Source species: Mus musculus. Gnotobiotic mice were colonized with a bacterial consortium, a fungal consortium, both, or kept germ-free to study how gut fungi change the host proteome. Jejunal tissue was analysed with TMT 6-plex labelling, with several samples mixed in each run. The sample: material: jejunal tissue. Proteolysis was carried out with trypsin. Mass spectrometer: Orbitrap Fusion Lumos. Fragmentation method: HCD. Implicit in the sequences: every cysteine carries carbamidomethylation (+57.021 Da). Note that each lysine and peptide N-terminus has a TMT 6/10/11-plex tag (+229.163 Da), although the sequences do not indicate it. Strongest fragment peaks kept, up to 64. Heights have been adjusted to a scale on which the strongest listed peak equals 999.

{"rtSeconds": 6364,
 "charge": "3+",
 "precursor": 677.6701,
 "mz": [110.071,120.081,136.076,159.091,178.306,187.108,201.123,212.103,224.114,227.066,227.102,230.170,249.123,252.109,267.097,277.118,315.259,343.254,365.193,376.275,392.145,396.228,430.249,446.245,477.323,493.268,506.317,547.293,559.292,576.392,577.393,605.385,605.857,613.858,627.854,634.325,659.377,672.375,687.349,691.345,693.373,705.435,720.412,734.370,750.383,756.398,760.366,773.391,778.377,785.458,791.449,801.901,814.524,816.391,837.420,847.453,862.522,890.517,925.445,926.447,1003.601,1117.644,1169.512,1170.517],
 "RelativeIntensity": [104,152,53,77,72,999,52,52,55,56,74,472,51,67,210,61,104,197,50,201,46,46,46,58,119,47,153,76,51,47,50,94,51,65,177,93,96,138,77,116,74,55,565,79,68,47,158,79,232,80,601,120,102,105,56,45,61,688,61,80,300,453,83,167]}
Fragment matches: 187.108 = y2; 890.517 = b6; 791.449 = b5; 720.412 = b4; 230.170 = whole tag; 1117.644 = b8; 1003.601 = b7; 343.254 = b1; 627.854 = b9 2+; 506.317 = b2; 801.901 = b12 2+; 315.259 = a1; 110.071 = immonium H; 605.385 = b3; 773.391 = b11 2+; 693.373 = b10 2+; 252.109 = internal-NH; 862.522 = a6; 837.420 = b13 2+; 224.114 = internal-NH-CO; 136.076 = immonium Y; 212.103 = internal-NP; 577.393 = a3; 365.193 = internal-INH
Possible peptides:
1. IYVDAVINHMCGAGNPA | 99%
Modified residues: only the fixed ones
Formula: C85[13C]4H140N23[15N]O26S2
Calculated mass: 2029.9917 Da
Error: -1.6 ppm
Precursor neutral mass: 2029.988 Da
Peptide ends: one end was not made by the enzyme
Residues the ladder does not order: G14-N15, P16-A17